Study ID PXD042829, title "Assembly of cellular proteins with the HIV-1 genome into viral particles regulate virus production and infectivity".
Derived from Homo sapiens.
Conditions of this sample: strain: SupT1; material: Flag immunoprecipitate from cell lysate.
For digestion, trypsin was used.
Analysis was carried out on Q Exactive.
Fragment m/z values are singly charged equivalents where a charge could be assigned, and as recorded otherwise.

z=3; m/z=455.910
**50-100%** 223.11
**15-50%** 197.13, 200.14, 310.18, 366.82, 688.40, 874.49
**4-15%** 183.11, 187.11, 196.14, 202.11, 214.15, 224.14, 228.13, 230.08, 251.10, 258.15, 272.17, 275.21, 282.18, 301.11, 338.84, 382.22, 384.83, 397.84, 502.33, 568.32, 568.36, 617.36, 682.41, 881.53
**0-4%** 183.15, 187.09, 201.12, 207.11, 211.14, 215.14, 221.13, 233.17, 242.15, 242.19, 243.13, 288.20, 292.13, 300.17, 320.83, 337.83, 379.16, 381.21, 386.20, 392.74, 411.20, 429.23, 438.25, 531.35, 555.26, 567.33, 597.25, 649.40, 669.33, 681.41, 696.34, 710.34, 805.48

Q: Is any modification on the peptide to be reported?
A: None to report.

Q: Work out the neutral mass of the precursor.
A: M = (m/z − 1.00728) × 3 = 1364.708 Da.

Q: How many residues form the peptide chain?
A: Residue count: 11.

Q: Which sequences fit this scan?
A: SYQLWADNLKK
P(correct): 99%

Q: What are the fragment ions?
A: y(2) = 275.21 | y(4) = 502.33 | y(5) = 617.36 | y(6) = 688.40 | y(7) = 874.49 | b(2) = 251.10 | b(3) = 379.16 | y(7)-NH3(2+) = 429.23 | a(2) = 223.11 | int(ADN) = 301.11

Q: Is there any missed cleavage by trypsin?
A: Missed sites: 1, after K10.

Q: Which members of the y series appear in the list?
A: y2, y4, y5, y6 and y7.

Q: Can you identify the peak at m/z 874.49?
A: The ion observed at m/z 874.49 is y(7). It represents the last 7 residues (WADNLKK), charge 1+.